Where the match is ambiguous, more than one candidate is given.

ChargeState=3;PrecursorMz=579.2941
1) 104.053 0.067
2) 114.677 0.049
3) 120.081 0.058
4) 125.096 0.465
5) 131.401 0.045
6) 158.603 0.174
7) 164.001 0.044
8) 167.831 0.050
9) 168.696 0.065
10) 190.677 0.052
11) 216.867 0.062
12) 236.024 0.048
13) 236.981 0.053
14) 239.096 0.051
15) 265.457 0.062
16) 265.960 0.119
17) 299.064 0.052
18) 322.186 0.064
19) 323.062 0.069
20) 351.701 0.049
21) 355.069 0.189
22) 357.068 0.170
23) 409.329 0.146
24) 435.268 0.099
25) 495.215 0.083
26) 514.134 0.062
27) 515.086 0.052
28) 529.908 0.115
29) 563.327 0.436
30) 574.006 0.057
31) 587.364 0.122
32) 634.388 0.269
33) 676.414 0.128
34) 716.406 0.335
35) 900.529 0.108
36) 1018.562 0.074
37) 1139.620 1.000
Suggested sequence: MEDDKVAEAAIQIFR
How sure: fairly high
Next best: nothing close
Modifications: none; Chemical formula: C75H122N20O25S; Calculated mass: 1734.8611 Da; Precursor error: -0.3 ppm; Protein: Sister chromatid cohesion protein PDS5 homolog A (PDS5A, Q29RF7); Position in protein: 689-703; Observed mass: 1734.860 Da
Marked peaks: 104.053: imm. M; 120.081: imm. F; 322.186: y2; 435.268: y3; 495.215: b9^2+; 563.327: y4; 676.414: y5; 1018.562: y9

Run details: Species: Homo sapiens. Sample details: strain: HCT116; material: cells; treatment: DSP crosslinking; extract: immunoprecipitation, on-bead tryptic digest. Protein digestion was performed with trypsin. Mass spectrometer: Q Exactive Plus. These are deconvoluted peaks, so an ion of higher charge, the precursor included, can appear at its 1+ m/z.